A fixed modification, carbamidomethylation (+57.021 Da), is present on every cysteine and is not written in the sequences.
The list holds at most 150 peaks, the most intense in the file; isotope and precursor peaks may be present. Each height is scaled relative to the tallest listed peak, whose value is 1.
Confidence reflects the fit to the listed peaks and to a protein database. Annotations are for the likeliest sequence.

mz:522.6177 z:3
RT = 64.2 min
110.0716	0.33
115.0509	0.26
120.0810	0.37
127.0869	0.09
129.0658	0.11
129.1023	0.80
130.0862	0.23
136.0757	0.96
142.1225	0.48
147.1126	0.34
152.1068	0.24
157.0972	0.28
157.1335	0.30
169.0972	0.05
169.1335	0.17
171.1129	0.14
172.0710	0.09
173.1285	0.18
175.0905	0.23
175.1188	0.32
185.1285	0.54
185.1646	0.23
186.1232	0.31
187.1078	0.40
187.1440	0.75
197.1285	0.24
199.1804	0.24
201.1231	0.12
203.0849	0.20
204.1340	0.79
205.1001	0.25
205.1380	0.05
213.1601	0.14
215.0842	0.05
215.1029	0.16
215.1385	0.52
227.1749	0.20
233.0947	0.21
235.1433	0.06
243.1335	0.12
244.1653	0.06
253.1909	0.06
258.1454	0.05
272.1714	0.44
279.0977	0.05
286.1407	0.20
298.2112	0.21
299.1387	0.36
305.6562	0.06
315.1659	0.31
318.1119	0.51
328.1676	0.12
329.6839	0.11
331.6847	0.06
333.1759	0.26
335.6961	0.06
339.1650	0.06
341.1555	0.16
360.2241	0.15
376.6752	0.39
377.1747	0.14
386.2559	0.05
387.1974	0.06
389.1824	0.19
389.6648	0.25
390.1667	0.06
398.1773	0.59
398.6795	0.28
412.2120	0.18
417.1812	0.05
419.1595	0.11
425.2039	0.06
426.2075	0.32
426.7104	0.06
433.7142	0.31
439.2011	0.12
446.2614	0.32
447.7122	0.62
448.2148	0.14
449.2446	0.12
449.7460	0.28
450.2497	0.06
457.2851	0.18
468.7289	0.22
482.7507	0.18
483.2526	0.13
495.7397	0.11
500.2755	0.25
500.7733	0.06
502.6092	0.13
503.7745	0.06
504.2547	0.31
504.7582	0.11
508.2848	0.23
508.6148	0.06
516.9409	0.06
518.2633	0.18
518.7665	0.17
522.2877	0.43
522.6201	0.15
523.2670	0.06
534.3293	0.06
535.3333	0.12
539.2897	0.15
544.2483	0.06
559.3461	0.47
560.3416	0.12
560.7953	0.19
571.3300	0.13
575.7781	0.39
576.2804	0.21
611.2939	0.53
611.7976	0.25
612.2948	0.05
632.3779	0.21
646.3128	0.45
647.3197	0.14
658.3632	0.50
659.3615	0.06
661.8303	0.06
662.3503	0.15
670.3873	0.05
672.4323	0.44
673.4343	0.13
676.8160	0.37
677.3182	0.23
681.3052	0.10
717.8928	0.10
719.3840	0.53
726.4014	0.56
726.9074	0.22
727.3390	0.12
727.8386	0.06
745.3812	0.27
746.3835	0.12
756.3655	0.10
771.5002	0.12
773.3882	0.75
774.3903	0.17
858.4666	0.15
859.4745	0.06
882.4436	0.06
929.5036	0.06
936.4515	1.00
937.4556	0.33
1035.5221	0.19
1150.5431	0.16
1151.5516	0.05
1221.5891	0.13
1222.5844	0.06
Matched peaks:
- y1-H2O, 129.1023
- y2, 204.1340
- b8++, 447.7122
- b7++, 398.1773
- y13++, 726.4014
- y5, 559.3461
- y6, 672.4323
- y2-NH3, 187.1078
- y1, 147.1126
- immonium H, 110.0716
- y4, 446.2614
- y3-H2O, 315.1659
- b9++, 504.2547
- y2-H2O, 186.1232
- b7++ iso1, 398.6795
- y3, 333.1759
- b1, 115.0509
- b7-NH3++, 389.6648
- y1-NH3, 130.0862
- y13++ iso1, 726.9074
- b10++, 560.7953
- b6++, 341.1555
- parent+++, 522.6201
- b8++ iso1, 448.2148
- y6 iso1, 673.4343
- b8-NH3++, 439.2011
- y7, 771.5002
- b9++ iso1, 504.7582
- b9-NH3++, 495.7397
- b6, 681.3052
- y13-NH3++, 717.8928
- b2, 172.0710
- b5, 544.2483
- parent-NH3+++, 516.9409
- b7-NH3++ iso1, 390.1667
- y2 iso1, 205.1380
- y7++, 386.2559
Proposed peptide: [Carbamyl]-AGTDRHNVLLLEGK - probable
Elemental formula: C66H112N22O22
Monoisotopic mass: 1564.8322 Da
Intensity explained: 29%
Backbone bonds with an ion: 11 of 13
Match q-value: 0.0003
Organism: Nematostella vectensis
Order taken from the database: T3-R5

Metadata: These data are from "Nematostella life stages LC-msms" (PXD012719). The analysed material came from Nematostella vectensis. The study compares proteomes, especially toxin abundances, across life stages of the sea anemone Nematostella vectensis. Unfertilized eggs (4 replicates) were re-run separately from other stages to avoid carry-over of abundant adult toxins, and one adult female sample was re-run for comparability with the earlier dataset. The proteins had been digested by trypsin. Instrument = Q Exactive; fragmentation = HCD.